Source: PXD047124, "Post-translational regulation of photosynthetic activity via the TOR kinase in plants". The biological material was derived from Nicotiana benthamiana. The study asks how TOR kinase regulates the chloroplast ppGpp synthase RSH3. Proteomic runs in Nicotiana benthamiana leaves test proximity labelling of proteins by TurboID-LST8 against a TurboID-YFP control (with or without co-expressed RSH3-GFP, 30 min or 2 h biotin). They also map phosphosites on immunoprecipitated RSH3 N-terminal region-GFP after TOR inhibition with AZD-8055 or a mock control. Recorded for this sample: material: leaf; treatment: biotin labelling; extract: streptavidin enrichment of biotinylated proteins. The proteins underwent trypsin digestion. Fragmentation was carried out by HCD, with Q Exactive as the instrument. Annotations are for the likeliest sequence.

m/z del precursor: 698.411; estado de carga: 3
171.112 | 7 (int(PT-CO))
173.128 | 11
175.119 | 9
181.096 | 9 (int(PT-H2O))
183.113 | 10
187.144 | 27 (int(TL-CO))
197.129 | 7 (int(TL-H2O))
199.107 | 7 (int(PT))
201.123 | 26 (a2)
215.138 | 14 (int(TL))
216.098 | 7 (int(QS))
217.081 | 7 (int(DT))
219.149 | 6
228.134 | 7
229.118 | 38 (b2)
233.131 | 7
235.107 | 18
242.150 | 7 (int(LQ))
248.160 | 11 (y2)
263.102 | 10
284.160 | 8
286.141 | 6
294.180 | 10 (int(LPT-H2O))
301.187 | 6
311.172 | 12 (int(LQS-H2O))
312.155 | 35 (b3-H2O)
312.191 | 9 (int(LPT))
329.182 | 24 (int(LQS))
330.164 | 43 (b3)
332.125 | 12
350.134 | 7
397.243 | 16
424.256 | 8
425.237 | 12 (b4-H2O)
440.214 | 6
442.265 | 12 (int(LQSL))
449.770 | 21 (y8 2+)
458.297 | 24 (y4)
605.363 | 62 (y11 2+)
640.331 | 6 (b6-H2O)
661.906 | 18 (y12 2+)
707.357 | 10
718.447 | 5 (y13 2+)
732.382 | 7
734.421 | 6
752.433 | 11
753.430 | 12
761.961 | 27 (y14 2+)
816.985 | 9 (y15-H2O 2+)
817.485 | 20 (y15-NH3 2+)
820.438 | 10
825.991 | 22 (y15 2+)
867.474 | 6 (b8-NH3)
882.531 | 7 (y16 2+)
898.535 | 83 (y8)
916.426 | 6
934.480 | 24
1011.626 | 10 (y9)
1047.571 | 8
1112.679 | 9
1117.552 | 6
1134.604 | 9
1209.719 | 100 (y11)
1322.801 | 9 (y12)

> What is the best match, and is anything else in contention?
- LDTLQSLLPTLPSKQPLTK [almost certain]